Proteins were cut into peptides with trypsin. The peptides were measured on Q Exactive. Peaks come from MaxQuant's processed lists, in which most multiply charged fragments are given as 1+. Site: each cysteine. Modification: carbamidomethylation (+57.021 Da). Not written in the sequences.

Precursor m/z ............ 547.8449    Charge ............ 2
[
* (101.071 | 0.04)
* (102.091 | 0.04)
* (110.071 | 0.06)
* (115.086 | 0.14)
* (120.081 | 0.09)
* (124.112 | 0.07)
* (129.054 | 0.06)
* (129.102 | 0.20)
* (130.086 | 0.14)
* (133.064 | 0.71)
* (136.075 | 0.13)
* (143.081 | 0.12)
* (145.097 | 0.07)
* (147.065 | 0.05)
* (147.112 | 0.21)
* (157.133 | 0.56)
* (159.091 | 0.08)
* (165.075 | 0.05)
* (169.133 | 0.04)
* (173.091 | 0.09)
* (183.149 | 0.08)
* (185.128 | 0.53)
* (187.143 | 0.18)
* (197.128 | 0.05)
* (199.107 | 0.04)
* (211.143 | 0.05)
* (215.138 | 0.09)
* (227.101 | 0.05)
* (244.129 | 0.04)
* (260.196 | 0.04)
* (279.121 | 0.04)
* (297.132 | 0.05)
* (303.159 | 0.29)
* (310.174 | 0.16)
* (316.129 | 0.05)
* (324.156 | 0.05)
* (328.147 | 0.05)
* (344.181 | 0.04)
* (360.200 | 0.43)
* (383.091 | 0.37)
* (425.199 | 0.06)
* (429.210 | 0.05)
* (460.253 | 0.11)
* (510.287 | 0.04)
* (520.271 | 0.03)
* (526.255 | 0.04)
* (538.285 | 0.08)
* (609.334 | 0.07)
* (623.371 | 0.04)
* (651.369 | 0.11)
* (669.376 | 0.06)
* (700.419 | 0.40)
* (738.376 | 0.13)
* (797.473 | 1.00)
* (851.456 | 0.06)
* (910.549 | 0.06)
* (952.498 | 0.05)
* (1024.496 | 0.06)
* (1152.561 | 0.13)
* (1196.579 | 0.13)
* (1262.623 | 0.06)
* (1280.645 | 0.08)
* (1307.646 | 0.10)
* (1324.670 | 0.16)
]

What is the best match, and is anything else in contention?
AILPPETLLK - confident, 99%

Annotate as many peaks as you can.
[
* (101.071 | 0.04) unassigned
* (102.091 | 0.04) unassigned
* (110.071 | 0.06) unassigned
* (115.086 | 0.14) unassigned
* (120.081 | 0.09) unassigned
* (124.112 | 0.07) unassigned
* (129.054 | 0.06) unassigned
* (129.102 | 0.20) y1-H2O
* (130.086 | 0.14) y1-NH3
* (133.064 | 0.71) unassigned
* (136.075 | 0.13) unassigned
* (143.081 | 0.12) unassigned
* (145.097 | 0.07) unassigned
* (147.065 | 0.05) unassigned
* (147.112 | 0.21) y1
* (157.133 | 0.56) a2
* (159.091 | 0.08) unassigned
* (165.075 | 0.05) unassigned
* (169.133 | 0.04) unassigned
* (173.091 | 0.09) unassigned
* (183.149 | 0.08) unassigned
* (185.128 | 0.53) b2
* (187.143 | 0.18) unassigned
* (197.128 | 0.05) unassigned
* (199.107 | 0.04) unassigned
* (211.143 | 0.05) unassigned
* (215.138 | 0.09) unassigned
* (227.101 | 0.05) unassigned
* (244.129 | 0.04) unassigned
* (260.196 | 0.04) y2
* (279.121 | 0.04) unassigned
* (297.132 | 0.05) unassigned
* (303.159 | 0.29) unassigned
* (310.174 | 0.16) unassigned
* (316.129 | 0.05) unassigned
* (324.156 | 0.05) internal PPE
* (328.147 | 0.05) internal PET
* (344.181 | 0.04) internal ETL
* (360.200 | 0.43) unassigned
* (383.091 | 0.37) unassigned
* (425.199 | 0.06) internal PPET
* (429.210 | 0.05) unassigned
* (460.253 | 0.11) unassigned
* (510.287 | 0.04) unassigned
* (520.271 | 0.03) unassigned
* (526.255 | 0.04) unassigned
* (538.285 | 0.08) internal PPETL
* (609.334 | 0.07) unassigned
* (623.371 | 0.04) unassigned
* (651.369 | 0.11) internal PPETLL
* (669.376 | 0.06) unassigned
* (700.419 | 0.40) y6
* (738.376 | 0.13) unassigned
* (797.473 | 1.00) y7
* (851.456 | 0.06) unassigned
* (910.549 | 0.06) y8
* (952.498 | 0.05) unassigned
* (1024.496 | 0.06) unassigned
* (1152.561 | 0.13) unassigned
* (1196.579 | 0.13) unassigned
* (1262.623 | 0.06) unassigned
* (1280.645 | 0.08) unassigned
* (1307.646 | 0.10) unassigned
* (1324.670 | 0.16) unassigned
]

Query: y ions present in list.
y1, y2, y6, y7 and y8.

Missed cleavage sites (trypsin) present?
No.